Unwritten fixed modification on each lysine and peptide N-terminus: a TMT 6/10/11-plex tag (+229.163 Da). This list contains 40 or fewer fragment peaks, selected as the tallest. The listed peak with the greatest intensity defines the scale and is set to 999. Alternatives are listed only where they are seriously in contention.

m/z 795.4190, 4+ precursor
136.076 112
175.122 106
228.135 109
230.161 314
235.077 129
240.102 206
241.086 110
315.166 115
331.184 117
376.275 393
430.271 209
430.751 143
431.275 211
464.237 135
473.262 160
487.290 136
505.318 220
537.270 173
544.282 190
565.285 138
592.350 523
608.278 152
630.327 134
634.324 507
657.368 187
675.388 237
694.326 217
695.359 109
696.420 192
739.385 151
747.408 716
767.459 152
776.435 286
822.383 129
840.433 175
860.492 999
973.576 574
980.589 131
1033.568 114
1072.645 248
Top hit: TTSDLLLVM[+15.9949]SNLYSLNAGSLTM[+15.9949]SEK
Confidence: 90%
Modified residues: oxidation on M9 and oxidation on M22
Explained intensity: 60%
Bond coverage: 10 of 24
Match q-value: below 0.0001
Precursor neutral mass: 3177.647 Da
Order taken from the database: T1-D4, M9-L20
Annotation:
860.492  b6
747.408  b5
973.576  b7
592.350  y3
634.324  b4
376.275  y1
776.435  y5-64
1072.645  b8
675.388  y4-64
505.318  y2
840.433  y5
739.385  y4
235.077  int. M[+15.9949]S
315.166  int. SNL
1033.568  y8-64
136.076  immonium Y
228.135  int. NL

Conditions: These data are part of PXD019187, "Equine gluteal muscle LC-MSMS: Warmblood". Sample from Equus caballus. Sample details: strain: Warmblood; material: gluteus medius muscle; mixed groups: myofibrillar myopathy and control horses in one TMT10 set; extract: RIPA buffer protein extract, tryptic peptides. The protease here was trypsin. These spectra were measured on Q Exactive HF.